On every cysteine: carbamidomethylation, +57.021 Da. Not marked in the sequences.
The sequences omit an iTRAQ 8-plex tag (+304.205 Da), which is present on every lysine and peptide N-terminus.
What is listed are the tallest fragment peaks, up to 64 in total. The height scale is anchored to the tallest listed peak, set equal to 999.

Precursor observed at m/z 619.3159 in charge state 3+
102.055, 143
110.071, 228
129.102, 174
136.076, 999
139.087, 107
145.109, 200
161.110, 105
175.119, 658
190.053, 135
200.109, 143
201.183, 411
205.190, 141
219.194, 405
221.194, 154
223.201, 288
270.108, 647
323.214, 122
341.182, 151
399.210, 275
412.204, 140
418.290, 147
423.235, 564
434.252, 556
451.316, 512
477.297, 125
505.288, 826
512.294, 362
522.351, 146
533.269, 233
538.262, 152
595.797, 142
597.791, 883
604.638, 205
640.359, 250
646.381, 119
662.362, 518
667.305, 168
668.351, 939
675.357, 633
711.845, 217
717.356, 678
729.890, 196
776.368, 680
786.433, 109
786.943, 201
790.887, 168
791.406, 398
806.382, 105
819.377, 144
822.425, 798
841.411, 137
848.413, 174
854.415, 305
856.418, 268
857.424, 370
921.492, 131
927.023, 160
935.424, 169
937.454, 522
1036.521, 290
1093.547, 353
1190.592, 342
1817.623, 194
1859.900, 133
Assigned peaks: E immonium at 102.055, y1 at 175.119, y6^2 at 412.204, y3 at 423.235, b1 at 434.252, y8^2 at 533.269, y4 at 538.262, y9^2 at 597.791, b3 at 662.362, y5 at 667.305, y11^2 at 711.845, b9^2 at 717.356, b10^2 at 790.887, b4 at 791.406, y6-NH3 at 806.382, b11^2 at 841.411, y7-NH3 at 935.424
Top candidate: ELDELEREDFTR
Probability: 0.99
Alternative assignments: none
Modified residues: only the fixed ones | Molecular formula: C72[13C]7H126N21[15N]O29 | Error: -0.4 ppm | Cleavages seen: 9 of 11 | Stretches of unproven order: L2-D3, L5-E6

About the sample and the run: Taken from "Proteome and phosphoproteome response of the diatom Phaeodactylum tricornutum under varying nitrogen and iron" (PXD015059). Sample species: Phaeodactylum tricornutum. Recorded for this sample: material: cells; fraction: fraction 2. Recorded on LTQ Orbitrap Velos.